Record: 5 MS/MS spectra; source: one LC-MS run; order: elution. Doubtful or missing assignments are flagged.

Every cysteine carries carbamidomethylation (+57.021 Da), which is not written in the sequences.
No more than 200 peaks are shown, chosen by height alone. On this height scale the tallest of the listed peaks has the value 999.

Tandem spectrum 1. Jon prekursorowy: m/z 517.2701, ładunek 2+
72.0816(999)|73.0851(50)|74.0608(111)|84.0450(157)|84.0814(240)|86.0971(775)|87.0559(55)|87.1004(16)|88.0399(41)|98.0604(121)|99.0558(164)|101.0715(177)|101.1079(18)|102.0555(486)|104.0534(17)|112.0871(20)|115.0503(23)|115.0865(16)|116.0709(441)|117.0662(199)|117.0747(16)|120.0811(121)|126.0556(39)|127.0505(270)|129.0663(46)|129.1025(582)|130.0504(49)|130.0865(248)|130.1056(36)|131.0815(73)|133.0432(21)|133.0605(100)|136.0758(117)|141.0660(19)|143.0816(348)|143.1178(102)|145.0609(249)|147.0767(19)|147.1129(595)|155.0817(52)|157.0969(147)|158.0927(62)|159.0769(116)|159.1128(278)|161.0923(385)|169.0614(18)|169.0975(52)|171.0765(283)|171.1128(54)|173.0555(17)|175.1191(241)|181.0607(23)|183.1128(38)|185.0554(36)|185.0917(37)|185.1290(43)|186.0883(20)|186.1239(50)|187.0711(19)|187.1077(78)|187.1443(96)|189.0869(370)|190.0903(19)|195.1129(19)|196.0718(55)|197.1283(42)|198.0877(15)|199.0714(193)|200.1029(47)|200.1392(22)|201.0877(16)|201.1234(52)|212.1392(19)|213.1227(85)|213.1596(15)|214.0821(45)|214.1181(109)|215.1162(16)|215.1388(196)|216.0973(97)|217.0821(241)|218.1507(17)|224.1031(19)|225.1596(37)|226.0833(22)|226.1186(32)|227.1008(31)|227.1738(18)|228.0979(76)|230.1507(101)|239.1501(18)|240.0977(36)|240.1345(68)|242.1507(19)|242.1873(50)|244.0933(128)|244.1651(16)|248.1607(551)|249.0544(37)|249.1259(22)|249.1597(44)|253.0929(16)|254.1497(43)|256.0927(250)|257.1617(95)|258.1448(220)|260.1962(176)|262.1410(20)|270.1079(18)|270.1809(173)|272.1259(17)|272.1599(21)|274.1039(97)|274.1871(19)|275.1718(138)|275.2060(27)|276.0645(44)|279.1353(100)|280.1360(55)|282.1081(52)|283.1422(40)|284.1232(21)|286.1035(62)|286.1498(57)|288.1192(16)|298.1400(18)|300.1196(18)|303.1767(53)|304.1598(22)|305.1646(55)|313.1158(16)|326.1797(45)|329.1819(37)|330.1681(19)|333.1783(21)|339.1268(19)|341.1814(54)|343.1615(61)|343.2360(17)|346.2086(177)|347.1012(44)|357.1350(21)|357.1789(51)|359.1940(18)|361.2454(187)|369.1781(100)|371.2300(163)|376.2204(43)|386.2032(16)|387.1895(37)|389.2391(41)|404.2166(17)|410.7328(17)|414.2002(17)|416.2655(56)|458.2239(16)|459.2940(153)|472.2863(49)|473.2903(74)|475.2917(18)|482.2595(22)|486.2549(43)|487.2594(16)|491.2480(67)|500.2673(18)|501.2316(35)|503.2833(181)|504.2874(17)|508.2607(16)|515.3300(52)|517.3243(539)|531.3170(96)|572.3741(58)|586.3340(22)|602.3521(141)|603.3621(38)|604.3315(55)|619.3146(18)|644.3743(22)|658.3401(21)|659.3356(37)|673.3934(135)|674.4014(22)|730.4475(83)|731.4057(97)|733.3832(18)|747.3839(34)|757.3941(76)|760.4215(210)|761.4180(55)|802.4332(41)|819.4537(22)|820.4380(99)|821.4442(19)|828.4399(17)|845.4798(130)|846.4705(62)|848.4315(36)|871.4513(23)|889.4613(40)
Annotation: {"72.0816": "imm V", "73.0851": "imm V iso1", "84.0450": "imm E-H2O", "84.0814": "imm K-NH3", "86.0971": "imm L/I", "87.0559": "imm N", "87.1004": "imm L/I iso1", "101.1079": "imm K", "102.0555": "imm E", "117.0662": "a2", "127.0505": "b2-H2O", "129.1025": "y1-H2O", "130.0865": "y1-NH3", "130.1056": "y1-H2O iso1", "145.0609": "b2", "147.1129": "y1", "240.1345": "int SAV-H2O", "242.1873": "y2-H2O", "256.0927": "b3-H2O", "258.1448": "int SAV", "260.1962": "y2", "270.1079": "int ESA-H2O", "274.1039": "b3", "288.1192": "int ESA", "343.1615": "int VNE", "357.1789": "int NEL", "371.2300": "y3-H2O", "387.1895": "int ESAV", "389.2391": "y3", "414.2002": "int AVNE", "486.2549": "y4-NH3", "487.2594": "y4-NH3 iso1", "503.2833": "y4", "504.2874": "y4 iso1", "508.2607": "precursor-H2O^2", "602.3521": "y5", "673.3934": "y6", "674.4014": "y6 iso1", "760.4215": "y7", "761.4180": "y7 iso1", "871.4513": "y8-H2O", "889.4613": "y8"}
Top hit: GSESAVNELK, 90%
Calculated mass: 1032.5088 Da; Error: +16.3 ppm; Protein's organism: Felis catus
Probably mixed in: GGVSEISAADK (2+), giving b2 115.0503, b3 214.1181, y2 262.1410, y3 333.1783, y4 404.2166, y5 491.2480, y6 604.3315

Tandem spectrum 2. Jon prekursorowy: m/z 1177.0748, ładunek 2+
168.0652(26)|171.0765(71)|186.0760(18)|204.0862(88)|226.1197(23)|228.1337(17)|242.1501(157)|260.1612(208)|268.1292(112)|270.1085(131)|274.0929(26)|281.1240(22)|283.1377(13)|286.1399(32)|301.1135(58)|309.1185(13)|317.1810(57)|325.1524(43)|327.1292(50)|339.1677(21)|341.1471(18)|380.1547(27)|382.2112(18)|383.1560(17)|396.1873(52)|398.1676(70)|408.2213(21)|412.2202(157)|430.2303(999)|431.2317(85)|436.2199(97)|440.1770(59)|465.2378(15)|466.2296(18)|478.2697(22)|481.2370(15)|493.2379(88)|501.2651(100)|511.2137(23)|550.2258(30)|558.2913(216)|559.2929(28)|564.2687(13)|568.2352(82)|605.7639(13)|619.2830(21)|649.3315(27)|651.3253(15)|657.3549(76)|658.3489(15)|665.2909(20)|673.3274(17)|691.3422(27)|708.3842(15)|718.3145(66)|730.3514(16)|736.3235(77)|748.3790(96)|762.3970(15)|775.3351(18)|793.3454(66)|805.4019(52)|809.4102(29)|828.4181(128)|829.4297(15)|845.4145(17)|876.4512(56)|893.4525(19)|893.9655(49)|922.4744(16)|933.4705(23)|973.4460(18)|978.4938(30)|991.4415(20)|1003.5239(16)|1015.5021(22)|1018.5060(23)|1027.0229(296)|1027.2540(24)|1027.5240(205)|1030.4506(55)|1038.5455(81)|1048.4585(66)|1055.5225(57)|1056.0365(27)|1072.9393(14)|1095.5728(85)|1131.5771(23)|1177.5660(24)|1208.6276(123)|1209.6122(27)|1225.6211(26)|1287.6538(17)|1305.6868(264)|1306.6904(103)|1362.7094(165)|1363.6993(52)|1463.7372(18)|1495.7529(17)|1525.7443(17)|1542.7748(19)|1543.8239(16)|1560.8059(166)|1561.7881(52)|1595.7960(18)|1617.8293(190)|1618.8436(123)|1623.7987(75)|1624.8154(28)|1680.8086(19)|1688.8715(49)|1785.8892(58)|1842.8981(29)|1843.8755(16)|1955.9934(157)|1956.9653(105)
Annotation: -
Top hit: no confident match

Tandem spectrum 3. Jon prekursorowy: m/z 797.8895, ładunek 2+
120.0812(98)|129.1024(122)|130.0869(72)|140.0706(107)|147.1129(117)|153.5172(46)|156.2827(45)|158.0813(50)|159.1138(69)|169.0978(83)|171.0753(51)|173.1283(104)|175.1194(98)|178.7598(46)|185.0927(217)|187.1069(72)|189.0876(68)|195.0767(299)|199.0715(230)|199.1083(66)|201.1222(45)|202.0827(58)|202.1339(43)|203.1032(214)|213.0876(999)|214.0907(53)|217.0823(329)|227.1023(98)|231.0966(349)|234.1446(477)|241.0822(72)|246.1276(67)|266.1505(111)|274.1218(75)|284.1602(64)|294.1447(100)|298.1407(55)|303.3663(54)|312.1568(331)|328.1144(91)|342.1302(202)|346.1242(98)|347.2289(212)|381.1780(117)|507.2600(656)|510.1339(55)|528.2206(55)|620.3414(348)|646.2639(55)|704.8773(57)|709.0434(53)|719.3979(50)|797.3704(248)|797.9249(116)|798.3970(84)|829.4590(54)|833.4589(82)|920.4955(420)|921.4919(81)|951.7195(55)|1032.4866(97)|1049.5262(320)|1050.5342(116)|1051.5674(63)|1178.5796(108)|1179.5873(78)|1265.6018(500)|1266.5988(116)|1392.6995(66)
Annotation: -
Top hit: no confident match

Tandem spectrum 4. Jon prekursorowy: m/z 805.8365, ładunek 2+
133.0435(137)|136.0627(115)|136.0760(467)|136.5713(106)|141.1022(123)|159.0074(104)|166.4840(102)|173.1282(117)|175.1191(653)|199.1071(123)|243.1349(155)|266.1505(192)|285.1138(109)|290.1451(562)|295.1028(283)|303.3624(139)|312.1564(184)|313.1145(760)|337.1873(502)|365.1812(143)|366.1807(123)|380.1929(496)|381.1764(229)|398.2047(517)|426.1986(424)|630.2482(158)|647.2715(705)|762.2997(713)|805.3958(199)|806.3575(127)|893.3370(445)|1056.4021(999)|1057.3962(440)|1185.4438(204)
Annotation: {"136.0760": "imm Y", "175.1191": "y1", "243.1349": "int LE", "290.1451": "y2", "295.1028": "b3-H2O", "313.1145": "b3", "398.2047": "a4", "426.1986": "b4", "630.2482": "y5-NH3", "647.2715": "y5", "762.2997": "y6", "893.3370": "y7", "1056.4021": "y8", "1057.3962": "y8 iso1", "1185.4438": "y9"}
Top hit: (-17.03)-QNSLEYMDQNDDR, 90%
Calculated mass: 1609.6315 Da; Error: +16.7 ppm; Protein's organism: Felis catus

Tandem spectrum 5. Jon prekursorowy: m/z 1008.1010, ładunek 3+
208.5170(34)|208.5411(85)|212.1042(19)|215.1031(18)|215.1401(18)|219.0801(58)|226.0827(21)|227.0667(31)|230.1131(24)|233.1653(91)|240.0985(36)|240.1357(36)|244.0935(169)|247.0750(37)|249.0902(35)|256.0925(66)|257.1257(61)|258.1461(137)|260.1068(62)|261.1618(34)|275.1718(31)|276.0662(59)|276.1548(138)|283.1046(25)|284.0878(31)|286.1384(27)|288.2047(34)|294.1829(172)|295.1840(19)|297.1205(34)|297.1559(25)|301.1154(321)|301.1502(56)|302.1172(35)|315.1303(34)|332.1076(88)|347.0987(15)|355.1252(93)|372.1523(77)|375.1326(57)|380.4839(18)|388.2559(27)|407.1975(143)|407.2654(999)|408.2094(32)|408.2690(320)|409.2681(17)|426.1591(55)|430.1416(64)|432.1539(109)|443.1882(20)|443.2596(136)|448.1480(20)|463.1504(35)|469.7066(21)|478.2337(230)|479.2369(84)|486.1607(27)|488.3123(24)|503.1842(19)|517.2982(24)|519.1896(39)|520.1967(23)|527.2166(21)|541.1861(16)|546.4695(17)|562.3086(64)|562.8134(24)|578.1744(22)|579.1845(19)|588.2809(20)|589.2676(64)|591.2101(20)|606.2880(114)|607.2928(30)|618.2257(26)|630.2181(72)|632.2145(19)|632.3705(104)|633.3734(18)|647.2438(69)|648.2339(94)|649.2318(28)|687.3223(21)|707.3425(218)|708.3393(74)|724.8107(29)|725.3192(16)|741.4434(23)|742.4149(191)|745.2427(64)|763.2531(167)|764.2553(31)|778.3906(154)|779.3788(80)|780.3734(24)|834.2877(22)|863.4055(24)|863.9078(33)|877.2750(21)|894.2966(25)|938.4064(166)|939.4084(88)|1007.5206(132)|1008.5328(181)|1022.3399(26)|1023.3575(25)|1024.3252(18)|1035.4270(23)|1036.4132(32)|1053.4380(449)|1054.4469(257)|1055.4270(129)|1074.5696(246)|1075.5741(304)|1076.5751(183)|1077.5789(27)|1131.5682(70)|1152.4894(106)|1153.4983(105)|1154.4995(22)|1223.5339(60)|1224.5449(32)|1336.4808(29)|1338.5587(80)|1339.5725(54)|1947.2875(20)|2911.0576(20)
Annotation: -
Top hit: not identified

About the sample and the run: Sample species: Felis catus. Resource study building a PeptideAtlas of the domestic cat proteome from immortalized feline cell lines, several tissues and serum using DDA proteomics. Tissues come from a single healthy cat, acquired as technical replicate runs; the aim is identification coverage, not comparison between groups. Sample conditions: material: brain tissue; health: healthy. Protein cleavage by trypsin. The mass spectrometer used was Q Exactive HF, with HCD as the fragmentation method.